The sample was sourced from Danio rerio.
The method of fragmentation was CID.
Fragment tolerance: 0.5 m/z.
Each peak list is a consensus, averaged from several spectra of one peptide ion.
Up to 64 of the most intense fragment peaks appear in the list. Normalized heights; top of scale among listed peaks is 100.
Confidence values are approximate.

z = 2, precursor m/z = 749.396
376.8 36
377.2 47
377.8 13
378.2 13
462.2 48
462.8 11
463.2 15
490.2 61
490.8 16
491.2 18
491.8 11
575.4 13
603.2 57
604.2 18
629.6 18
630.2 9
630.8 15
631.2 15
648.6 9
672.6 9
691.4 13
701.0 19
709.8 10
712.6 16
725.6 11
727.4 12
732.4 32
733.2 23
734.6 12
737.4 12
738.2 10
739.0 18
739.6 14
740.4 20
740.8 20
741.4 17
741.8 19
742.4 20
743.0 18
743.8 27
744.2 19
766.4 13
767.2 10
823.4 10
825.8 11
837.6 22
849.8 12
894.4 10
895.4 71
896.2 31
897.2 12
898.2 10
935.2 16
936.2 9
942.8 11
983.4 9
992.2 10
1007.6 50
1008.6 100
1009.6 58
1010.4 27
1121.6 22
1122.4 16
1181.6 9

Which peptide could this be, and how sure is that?
E[Glu->pyro-Glu]QHIIYTWQGLK (99%)

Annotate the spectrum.
b3 377.2, a4 462.2, b4 490.2, b5 603.2, b5 M+1 604.2, y5 631.2, y6 732.4, prec-H2O^2+ 740.4, b6 766.4, y7 895.4, y8 1008.6, y8 M+1 1009.6, y9 1121.6, y9 M+1 1122.4, b9 1181.6

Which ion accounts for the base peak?
The ion y8 gives the peak at m/z 1008.6; it corresponds to the last 8 residues (IYTWQGLK), charge 1+.